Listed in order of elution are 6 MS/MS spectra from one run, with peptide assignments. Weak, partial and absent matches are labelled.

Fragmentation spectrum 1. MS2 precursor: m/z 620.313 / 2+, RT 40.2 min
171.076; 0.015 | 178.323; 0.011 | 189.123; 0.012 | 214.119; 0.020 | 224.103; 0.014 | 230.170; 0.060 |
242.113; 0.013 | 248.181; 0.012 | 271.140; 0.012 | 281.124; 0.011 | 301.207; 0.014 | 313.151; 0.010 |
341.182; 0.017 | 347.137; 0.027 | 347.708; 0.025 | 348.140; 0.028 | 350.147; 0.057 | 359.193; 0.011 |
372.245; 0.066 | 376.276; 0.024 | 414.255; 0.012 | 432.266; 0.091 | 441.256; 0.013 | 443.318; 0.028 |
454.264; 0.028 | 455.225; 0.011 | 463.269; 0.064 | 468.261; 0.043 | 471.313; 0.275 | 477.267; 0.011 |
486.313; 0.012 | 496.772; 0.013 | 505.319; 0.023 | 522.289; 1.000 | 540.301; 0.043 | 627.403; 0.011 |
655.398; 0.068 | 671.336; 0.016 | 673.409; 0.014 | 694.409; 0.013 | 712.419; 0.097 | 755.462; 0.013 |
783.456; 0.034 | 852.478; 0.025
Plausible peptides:
1. (+229.16)-AAVPSGAS(+79.97)TGI, 0.75
2. (+229.16)-AAVPSGAST(+79.97)GI, 0.25
Fragment assignments for the leading candidate: {"471.31": "b3", "712.42": "b6", "655.40": "b5", "372.25": "b2", "230.17": "cleaved tag", "783.46": "b7", "443.32": "a3", "852.48": "b8-H3PO4", "341.18": "internal-VPSG", "671.34": "y8-H3PO4", "224.10": "internal-PSG-H2O", "301.21": "b1", "242.11": "internal-PSG", "755.46": "a7", "694.41": "b6-H2O", "189.12": "y2", "359.19": "y4-H3PO4", "627.40": "a5", "313.15": "internal-PSGA"}

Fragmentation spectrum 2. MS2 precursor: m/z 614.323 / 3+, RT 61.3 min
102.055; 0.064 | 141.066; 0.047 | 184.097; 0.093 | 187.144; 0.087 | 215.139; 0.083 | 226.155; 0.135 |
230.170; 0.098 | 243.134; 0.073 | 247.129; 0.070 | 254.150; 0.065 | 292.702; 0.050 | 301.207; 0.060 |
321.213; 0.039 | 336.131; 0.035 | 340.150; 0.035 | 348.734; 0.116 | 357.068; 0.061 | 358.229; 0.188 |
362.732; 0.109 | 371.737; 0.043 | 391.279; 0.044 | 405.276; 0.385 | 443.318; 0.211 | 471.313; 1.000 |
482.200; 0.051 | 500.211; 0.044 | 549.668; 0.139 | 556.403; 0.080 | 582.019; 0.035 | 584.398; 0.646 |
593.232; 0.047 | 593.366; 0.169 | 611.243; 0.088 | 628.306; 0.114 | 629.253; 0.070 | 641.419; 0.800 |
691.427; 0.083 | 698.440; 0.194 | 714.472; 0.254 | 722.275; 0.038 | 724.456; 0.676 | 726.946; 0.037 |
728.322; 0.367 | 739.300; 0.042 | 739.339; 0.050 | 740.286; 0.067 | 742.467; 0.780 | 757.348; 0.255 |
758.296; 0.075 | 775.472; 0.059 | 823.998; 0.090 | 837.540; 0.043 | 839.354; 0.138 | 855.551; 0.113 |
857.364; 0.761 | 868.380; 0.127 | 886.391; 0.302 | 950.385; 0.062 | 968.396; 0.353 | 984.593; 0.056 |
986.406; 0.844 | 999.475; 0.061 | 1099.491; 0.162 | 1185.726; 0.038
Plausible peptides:
1. (+229.16)-AGLLGTLEEMRDER and a sodium ion in place of a proton (+21.982 Da), position not fixed by the fragments, 0.90
Fragment assignments: {"471.31": "b3", "986.41": "y7", "641.42": "b5", "742.47": "b6", "724.46": "b6-H2O", "584.40": "b4", "968.40": "y7-H2O", "714.47": "a6", "443.32": "a3", "358.23": "b2", "1099.49": "y8", "855.55": "b7", "230.17": "cleaved tag", "187.14": "internal-TL-CO", "215.14": "internal-TL", "556.40": "a4", "243.13": "internal-LE", "102.06": "imm. E", "301.21": "b1", "984.59": "b8", "837.54": "b7-H2O"}

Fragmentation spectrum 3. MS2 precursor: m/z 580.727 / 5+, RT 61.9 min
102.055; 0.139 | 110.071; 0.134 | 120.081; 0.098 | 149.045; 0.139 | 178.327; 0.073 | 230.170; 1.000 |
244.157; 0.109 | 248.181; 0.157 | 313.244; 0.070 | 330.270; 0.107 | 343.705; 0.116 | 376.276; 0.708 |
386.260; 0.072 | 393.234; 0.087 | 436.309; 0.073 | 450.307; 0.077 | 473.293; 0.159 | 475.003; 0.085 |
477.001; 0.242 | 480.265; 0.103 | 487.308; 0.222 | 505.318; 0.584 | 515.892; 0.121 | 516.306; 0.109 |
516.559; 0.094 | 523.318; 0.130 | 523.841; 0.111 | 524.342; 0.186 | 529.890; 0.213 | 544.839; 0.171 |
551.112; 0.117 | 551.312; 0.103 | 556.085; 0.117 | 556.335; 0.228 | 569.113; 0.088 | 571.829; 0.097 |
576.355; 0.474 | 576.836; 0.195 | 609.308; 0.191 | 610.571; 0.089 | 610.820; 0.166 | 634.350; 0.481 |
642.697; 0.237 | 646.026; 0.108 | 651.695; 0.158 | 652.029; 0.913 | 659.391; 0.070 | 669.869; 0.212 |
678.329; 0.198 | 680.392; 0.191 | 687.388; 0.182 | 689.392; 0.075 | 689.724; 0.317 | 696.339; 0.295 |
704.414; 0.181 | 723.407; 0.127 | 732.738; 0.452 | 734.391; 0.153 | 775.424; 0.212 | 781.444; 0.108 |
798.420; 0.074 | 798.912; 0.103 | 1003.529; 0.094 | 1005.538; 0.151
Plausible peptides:
1. (+229.16)-YSESVK(+229.16)DAQ(+0.98)EK(+229.16)LEQAEK(+229.16), 0.90
2. (+229.16)-YSESVK(+229.16)DAQEK(+229.16)LEQAEK(+229.16) via the M+1 peak, 0.05
Fragment assignments for the leading candidate: {"230.17": "cleaved tag", "652.03": "b11³⁺", "376.28": "y1", "505.32": "y2", "634.35": "b7²⁺", "576.36": "y3", "732.74": "b13³⁺", "689.72": "b12³⁺", "696.34": "b4", "487.31": "y2-H2O", "669.87": "b8²⁺", "775.42": "b14³⁺", "678.33": "b4-H2O", "576.84": "b6²⁺", "609.31": "b3", "687.39": "y4-NH3", "704.41": "y4", "473.29": "internal-K(+229.16)D", "734.39": "b9²⁺", "102.06": "imm. E", "343.71": "y4-H2O²⁺", "244.16": "y2-H2O²⁺", "781.44": "y9²⁺", "798.91": "b10²⁺", "480.27": "b2", "393.23": "b1", "659.39": "internal-SVK(+229.16)D"}

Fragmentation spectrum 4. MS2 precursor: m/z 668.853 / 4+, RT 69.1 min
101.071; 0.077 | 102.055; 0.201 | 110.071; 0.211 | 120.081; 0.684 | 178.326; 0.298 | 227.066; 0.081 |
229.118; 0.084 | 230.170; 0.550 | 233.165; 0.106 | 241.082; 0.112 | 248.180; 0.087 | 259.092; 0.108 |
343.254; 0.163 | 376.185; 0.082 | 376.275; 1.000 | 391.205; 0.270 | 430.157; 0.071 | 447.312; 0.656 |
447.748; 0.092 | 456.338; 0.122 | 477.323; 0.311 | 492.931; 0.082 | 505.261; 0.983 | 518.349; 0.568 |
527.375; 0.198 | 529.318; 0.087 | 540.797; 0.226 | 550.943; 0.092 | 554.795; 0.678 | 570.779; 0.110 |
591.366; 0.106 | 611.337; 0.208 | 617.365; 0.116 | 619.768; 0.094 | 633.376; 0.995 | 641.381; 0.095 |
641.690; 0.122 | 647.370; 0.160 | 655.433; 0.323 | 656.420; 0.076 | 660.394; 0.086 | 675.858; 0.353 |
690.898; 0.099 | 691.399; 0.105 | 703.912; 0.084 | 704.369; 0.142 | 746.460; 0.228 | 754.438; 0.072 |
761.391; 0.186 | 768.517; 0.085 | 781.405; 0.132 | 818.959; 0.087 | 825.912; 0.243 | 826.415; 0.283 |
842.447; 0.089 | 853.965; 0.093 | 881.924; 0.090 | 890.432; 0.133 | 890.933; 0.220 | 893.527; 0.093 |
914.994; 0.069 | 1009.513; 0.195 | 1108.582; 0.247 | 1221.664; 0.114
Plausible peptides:
1. (+229.16)-LGEHN(+0.98)IDVLEGGEQFIDAEK(+229.16), 0.95
Fragment assignments: {"376.28": "y1", "505.26": "b7²⁺", "120.08": "imm. F", "554.80": "b8²⁺", "230.17": "cleaved tag", "675.86": "b10²⁺", "391.21": "b5²⁺", "1108.58": "b8", "110.07": "imm. H", "611.34": "b9²⁺", "102.06": "imm. E", "1009.51": "b7", "343.25": "b1", "704.37": "b11²⁺", "781.41": "b5", "1221.66": "b9", "447.75": "b6²⁺", "529.32": "b3", "376.19": "internal-FID", "101.07": "imm. Q"}
Another precursor seems to contribute: (+229.16)-ILAQITGTEHLTESENDNTK(+229.16), charge 4, m/z 668.86; its peaks: b2 456.34, y2 477.32, b3 527.38, y3 591.37, b4 655.43, b5 768.52

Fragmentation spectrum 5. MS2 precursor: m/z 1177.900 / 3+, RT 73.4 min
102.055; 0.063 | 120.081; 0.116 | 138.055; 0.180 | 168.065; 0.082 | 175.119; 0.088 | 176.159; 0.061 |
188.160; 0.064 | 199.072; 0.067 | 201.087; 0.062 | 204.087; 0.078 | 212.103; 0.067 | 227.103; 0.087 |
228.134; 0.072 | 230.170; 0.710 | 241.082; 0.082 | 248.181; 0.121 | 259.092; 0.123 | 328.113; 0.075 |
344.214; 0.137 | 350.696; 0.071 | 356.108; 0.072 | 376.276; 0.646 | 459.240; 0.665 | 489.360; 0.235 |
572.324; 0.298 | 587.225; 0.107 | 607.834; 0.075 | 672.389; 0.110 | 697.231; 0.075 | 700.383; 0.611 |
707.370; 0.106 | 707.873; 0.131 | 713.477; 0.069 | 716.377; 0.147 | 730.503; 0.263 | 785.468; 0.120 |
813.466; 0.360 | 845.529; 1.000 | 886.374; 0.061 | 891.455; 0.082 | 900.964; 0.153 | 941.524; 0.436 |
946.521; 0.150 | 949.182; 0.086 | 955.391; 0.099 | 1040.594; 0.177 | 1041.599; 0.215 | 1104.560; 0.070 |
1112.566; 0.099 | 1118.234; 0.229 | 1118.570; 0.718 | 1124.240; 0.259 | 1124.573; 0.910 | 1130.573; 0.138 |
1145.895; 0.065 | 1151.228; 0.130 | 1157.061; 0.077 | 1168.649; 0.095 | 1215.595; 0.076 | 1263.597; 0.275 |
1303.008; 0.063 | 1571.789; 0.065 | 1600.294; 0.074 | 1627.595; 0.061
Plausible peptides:
1. (+229.16)-NDLQLQVQS(+79.97)EADSLADAEERC(+45.99)EQLIK(+229.16) via the M+2 peak, 0.55
2. (+229.16)-NDLQLQVQSEADS(+79.97)LADAEERC(+45.99)EQLIK(+229.16) via the M+2 peak, 0.30
Fragment assignments for the leading candidate: {"230.17": "cleaved tag", "459.24": "b2", "376.28": "y1", "700.38": "b4", "941.52": "b6", "813.47": "b5", "572.32": "b3", "730.50": "y4", "489.36": "y2", "1041.60": "b7 isotope", "1040.59": "b7", "344.21": "b1", "785.47": "a5", "672.39": "a4", "1168.65": "b8", "713.48": "y4-NH3", "102.06": "imm. E"}

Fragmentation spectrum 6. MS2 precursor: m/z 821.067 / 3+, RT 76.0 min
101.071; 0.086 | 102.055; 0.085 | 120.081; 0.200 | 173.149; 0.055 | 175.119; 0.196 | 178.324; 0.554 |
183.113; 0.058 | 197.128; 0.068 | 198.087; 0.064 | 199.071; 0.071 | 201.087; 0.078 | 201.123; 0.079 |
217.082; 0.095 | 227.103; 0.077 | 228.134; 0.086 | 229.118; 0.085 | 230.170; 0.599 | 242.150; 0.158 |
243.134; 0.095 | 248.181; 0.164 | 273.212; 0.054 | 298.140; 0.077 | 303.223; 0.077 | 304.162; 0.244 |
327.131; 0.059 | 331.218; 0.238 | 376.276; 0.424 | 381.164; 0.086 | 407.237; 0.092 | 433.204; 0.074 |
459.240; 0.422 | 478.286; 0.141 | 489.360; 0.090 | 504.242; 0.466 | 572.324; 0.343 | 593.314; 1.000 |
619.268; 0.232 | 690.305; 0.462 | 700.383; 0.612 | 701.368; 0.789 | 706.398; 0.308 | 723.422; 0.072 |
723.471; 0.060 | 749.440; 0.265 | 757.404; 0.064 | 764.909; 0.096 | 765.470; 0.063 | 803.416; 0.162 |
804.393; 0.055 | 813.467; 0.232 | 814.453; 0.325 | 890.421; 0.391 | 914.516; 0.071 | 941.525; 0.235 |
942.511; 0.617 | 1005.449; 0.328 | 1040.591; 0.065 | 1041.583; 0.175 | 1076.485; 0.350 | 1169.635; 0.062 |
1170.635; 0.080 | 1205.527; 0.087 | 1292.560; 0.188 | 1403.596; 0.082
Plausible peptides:
1. (+229.16)-NDLQLQ(+0.98)VQSEADSLADAEER, 0.75
2. (+229.16)-NDLQLQVQ(+0.98)SEADSLADAEER, 0.15
3. (+229.16)-NDLQ(+0.98)LQVQSEADSLADAEER, 0.05
Fragment assignments for the leading candidate: {"942.51": "b6", "700.38": "b4", "230.17": "cleaved tag", "504.24": "y4", "690.31": "y6", "459.24": "b2", "890.42": "y8", "1076.49": "y10", "572.32": "b3", "1005.45": "y9", "304.16": "y2", "813.47": "b5", "619.27": "y5", "175.12": "y1", "1292.56": "y12", "1041.58": "b7", "242.15": "internal-LQ", "217.08": "internal-SE", "243.13": "internal-LQ(+0.98)", "1205.53": "y11", "101.07": "imm. Q", "228.13": "internal-VQ", "229.12": "internal-DL", "102.06": "imm. E", "1403.60": "y13-NH3", "1170.64": "b8 isotope", "201.12": "internal-SL", "201.09": "internal-EA", "433.20": "y3", "199.07": "internal-SE-H2O", "914.52": "a6", "1169.64": "b8", "183.11": "internal-SL-H2O"}

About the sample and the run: The sample material stems from Mus musculus. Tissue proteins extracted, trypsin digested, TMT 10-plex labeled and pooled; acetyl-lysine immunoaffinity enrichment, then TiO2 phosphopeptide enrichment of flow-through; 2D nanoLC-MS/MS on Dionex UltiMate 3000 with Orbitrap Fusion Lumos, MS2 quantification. Digestion enzyme: trypsin. Instrument: Orbitrap Fusion Lumos.